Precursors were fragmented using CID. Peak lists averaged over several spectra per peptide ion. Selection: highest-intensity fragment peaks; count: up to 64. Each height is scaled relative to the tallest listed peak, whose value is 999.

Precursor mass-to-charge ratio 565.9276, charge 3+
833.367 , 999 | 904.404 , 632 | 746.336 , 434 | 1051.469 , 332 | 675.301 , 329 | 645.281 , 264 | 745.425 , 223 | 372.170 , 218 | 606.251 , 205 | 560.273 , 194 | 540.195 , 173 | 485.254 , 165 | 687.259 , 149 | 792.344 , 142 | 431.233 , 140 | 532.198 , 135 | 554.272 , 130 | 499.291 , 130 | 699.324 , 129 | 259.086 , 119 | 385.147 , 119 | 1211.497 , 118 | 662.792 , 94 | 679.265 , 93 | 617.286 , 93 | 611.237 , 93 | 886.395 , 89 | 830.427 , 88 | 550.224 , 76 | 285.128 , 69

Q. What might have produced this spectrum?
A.
- IEELC(+57.02)FASADEHFK (prob. 99%)

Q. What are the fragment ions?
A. 833.367 = y7; 904.404 = y8; 746.336 = y6; 1051.469 = y9; 675.301 = y5; 645.281 = b5; 372.170 = b3; 606.251 = y10++; 560.273 = y4; 485.254 = b4; 792.344 = b6; 431.233 = y3; 532.198 = internal-EELC(+57.02); 259.086 = internal-EE; 1211.497 = y10; 662.792 = y11++; 617.286 = a5; 886.395 = y8-H2O; 550.224 = internal-ELC(+57.02)F; 285.128 = internal-HF

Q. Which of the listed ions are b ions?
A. b3, b4, b5 and b6.